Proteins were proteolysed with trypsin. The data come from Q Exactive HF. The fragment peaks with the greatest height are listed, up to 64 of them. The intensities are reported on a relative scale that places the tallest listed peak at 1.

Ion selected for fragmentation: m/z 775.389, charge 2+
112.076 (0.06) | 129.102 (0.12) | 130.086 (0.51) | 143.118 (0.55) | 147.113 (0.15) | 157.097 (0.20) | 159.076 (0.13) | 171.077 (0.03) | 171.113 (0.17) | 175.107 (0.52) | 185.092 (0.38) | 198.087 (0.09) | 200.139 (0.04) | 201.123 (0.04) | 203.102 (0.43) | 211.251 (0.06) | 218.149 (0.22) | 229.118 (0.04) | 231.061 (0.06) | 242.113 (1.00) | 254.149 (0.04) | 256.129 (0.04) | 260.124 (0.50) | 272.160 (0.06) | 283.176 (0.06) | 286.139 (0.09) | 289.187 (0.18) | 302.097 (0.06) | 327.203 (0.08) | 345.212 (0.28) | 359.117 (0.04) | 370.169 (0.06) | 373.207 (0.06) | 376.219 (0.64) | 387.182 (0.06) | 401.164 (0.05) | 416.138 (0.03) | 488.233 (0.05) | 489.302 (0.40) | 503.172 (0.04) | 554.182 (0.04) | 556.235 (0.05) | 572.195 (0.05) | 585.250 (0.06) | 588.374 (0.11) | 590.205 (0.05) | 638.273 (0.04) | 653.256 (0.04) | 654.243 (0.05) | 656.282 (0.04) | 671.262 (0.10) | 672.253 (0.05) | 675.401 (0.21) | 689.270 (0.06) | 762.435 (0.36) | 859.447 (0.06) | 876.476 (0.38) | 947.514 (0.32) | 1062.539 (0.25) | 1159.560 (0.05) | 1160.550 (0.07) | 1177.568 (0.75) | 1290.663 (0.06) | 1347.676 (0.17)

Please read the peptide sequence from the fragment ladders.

In neutral form, the 2+ precursor at m/z 775.389 has a mass of 1548.763 Da.

The y-ion series, read from the C-terminus, with a start of 19.018 (water plus a proton):
y1 147.113: +128.095 = K
y2 218.149: +71.036 = A
y3 289.187: +71.038 = A
y4 376.219: +87.032 = S
y5 489.302: +113.083 = L/I
y6 588.374: +99.072 = V
y7 675.401: +87.027 = S
y8 762.435: +87.034 = S
y9 876.476: +114.041 = N
y10 947.514: +71.038 = A
y11 1062.539: +115.025 = D
y12 1177.568: +115.029 = D
y13 1290.663: +113.095 = L/I
y14 1347.676: +57.013 = G
Between the last y ion and the whole peptide (MH+): 202.09 = tentatively A + M, or T + T, order unknown

b series from the N-terminal end, starting value H+ (1.007):
b2 203.102: +202.095 = tentatively A + M, or T + T, order unknown
b3 260.124: +57.022 = G
b4 373.207: +113.083 = L/I
b5 488.233: +115.026 = D

Result: [202.095 Da]GLDDANSSVLSAAK, incomplete where a mass is shown. L stands for leucine or isoleucine, which have the same mass.

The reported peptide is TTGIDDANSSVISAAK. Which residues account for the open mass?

TT accounts for the 202.095 gap (calc. 202.095).
Its calculated mass is 1548.763 Da, and the precursor gives 1548.763.

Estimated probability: 99%
Ion assignments: 147.11 y1 +K, 218.15 y2 +A, 289.19 y3 +A, 376.22 y4 +S, 489.30 y5 +I, 588.37 y6 +V, 675.40 y7 +S, 762.44 y8 +S, 876.48 y9 +N, 947.51 y10 +A, 1062.54 y11 +D, 1177.57 y12 +D, 1290.66 y13 +I, 1347.68 y14 +G, 203.10 b2 +TT, 260.12 b3 +G, 373.21 b4 +I, 488.23 b5 +D, 129.10 y1-H2O, 130.09 y1-NH3, 200.14 y2-H2O, 201.12 y2-NH3, 272.16 y3-NH3, 859.45 y9-NH3, 1159.56 y12-H2O, 1160.55 y12-NH3, 185.09 b2-H2O, 242.11 b3-H2O, 585.25 b6-H2O, 656.28 b7-H2O, 175.11 a2, 345.21 a4, 143.12 internal-GI-CO, 159.08 internal-TG, 171.11 internal-GI, 229.12 internal-ID, 231.06 internal-DD, 286.14 internal-GID, 302.10 internal-DDA, 401.16 internal-GIDD, 416.14 internal-DDAN